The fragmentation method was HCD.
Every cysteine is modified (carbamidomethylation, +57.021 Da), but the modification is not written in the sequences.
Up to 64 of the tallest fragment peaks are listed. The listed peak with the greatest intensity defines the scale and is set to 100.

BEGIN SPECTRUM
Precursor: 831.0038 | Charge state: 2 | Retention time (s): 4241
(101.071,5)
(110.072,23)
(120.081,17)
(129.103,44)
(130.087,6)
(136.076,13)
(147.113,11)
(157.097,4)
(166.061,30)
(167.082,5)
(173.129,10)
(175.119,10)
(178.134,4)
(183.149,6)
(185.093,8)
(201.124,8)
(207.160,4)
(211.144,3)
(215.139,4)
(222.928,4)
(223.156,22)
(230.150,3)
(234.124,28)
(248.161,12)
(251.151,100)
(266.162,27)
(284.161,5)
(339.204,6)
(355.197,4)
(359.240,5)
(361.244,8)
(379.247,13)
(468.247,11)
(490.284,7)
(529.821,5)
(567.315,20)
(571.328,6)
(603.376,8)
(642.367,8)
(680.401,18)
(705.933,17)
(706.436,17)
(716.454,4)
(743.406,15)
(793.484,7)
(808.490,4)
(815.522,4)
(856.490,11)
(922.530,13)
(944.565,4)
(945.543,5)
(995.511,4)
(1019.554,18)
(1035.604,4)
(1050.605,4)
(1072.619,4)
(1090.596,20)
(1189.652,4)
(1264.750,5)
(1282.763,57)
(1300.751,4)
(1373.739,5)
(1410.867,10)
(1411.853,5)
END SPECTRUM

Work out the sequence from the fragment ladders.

Precursor: m/z 831.0038; charge: 2+; neutral mass: 1659.993 Da.

y series, read from the C-terminus, starting from water plus a proton (19.018):
y1 147.113: +128.095 = K
y2 248.161: +101.048 = T
y3 361.244: +113.083 = L/I
y4 490.284: +129.040 = E
y5 603.376: +113.092 = L/I
y6 716.454: +113.078 = L/I
y7 815.522: +99.068 = V
y8 944.565: +129.043 = E
y9 1072.619: +128.054 = Q
y11 1282.763: +210.144 = tentatively L/I + P, order unknown
y12 1410.867: +128.104 = K
Step from the final y ion to the whole peptide (MH+): 250.13 = tentatively H + L/I, order unknown

The b-ion series, read from the N-terminus, with a start of 1.007 (one proton):
b2 251.151: +250.144 = tentatively H + L/I, order unknown
b3 379.247: +128.096 = K
b(n) 945.543: +566.296 = an unassigned stretch
b(n) 1300.751: +355.208 = an unassigned stretch
From the last b ion up to MH+ less water: 342.24 = an unassigned stretch

Combined: <250.144>K<210.144>QEVLLELTK. These steps give only the mass of each gap. Read L as L or I.

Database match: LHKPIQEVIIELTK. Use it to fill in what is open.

250.144 = LH (calculated 250.143)
210.144 = PI (calculated 210.137)
Calculated mass 1659.992 Da; observed 1659.993 Da.

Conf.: high, 99%
Ions assigned: imm(Q) (101.071), imm(H) (110.072), y1-H2O (129.103), y1-NH3 (130.087), y1 (147.113), internal PI-CO (183.149), internal PI (211.144), internal LT (215.139), a2 (223.156), y2-H2O (230.150), y2 (248.161), b2 (251.151), internal HK (266.162), internal PIQ (339.204), y3 (361.244), b3 (379.247), internal PIQE (468.247), y4 (490.284), b9++ (529.821), internal PIQEV (567.315), y5 (603.376), b11-NH3++ (642.367), internal PIQEVI (680.401), y12++ (705.933), y12++ 13C (706.436), y6 (716.454), y7 (815.522), y8 (944.565), b8 (945.543), y9 (1072.619), y11-H2O (1264.750), y11 (1282.763), b11 (1300.751), y12 (1410.867)